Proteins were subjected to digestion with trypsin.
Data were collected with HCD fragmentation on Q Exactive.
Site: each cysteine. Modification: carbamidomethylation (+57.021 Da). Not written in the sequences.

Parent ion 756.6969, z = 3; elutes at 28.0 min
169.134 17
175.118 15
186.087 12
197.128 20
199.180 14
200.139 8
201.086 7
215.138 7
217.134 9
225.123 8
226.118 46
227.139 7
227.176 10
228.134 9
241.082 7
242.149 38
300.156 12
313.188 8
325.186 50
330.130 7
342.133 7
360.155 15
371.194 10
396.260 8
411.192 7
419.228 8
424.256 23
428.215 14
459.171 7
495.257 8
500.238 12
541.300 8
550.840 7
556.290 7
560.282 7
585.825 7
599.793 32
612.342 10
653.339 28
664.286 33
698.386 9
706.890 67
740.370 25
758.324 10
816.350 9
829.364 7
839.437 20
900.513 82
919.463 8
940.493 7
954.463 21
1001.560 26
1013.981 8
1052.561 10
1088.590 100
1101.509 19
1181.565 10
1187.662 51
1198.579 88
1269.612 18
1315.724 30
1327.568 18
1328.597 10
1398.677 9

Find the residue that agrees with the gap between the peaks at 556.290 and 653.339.
A difference of 97.049 is observed; it matches proline (P), residue mass 97.053.

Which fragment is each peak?
- y4, 419.228
- y5 +H, 556.290
- y6 +P, 653.339
- y7 +S, 740.370
- y8 +V, 839.437
- y9 +D, 954.463
- y11 +PF, 1198.579
- y11 2+, 599.793
- y12 +A, 1269.612
- y13 +E, 1398.677
- y19 2+, 1013.981
- b2 +IQ, 242.149
- b3 +A, 313.188
- b4 +D, 428.215
- b5 +I, 541.300
- b6 +A, 612.342
- y11-NH3, 1181.565
- b2-NH3, 225.123
- b4-NH3, 411.192
- int(ADI), 300.156
- int(AEE), 330.130
- int(PFD), 360.155
- int(ADIA), 371.194
- int(AEEE), 459.171

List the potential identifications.
IQADIAEEEAPFDVSPHSANK (0.99)

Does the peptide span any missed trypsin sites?
The peptide contains none.